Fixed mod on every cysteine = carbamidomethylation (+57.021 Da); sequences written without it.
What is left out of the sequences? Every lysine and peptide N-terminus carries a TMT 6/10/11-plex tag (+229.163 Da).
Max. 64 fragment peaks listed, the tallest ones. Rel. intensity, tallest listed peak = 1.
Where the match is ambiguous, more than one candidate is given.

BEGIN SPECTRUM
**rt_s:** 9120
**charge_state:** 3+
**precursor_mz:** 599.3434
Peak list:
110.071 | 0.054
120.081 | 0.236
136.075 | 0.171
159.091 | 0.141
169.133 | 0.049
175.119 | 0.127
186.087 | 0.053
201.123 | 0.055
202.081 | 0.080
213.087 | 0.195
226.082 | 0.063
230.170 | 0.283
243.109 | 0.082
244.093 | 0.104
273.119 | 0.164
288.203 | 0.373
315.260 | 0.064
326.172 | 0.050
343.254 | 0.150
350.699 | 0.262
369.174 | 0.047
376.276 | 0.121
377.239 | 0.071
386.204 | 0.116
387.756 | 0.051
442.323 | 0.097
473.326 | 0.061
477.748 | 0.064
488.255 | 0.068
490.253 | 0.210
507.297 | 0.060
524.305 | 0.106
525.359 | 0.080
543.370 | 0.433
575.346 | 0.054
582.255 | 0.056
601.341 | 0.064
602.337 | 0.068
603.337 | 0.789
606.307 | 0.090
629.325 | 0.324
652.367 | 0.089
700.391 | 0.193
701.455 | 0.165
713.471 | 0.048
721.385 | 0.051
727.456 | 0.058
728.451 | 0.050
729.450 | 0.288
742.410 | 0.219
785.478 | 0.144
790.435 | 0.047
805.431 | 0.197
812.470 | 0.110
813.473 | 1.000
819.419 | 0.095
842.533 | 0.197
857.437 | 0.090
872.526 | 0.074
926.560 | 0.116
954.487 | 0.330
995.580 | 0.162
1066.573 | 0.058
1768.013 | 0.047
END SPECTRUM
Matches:
1. LVTWLPDIPEDIR	99%
Mods: only the fixed ones
Elemental formula: C81[13C]4H135N18[15N]O23
Calculated monoisotopic mass: 1795.0083 Da
Error: +0.1 ppm
Bond coverage: 10 of 12
Source protein: PNPLA domain-containing protein (MMP23B, A0ABI7YDC0)
Location: 510-522
Organism: Felis catus
Observed mass: 1795.008 Da
Fragment matches:
* 175.119 = y1
* 288.203 = y2
* 629.325 = y5
* 742.410 = y6
* 857.437 = y7
* 954.487 = y8
* 477.748 = y8^2
* 343.254 = b1
* 442.323 = b2
* 543.370 = b3
* 729.450 = b4
* 842.533 = b5
* 386.204 = y3-NH3
* 525.359 = b3-H2O
* 315.260 = a1
* 701.455 = a4
* 326.172 = internal LPD
* 159.091 = immonium W
* 230.170 = intact tag

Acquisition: Sample organism: Felis catus. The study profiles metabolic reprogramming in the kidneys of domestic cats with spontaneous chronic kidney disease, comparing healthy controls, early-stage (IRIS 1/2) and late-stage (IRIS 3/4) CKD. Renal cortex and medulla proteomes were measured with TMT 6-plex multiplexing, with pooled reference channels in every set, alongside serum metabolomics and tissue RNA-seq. Sample conditions: material: kidney medulla. For digestion, trypsin was used. Instrument of acquisition: Orbitrap Fusion Lumos.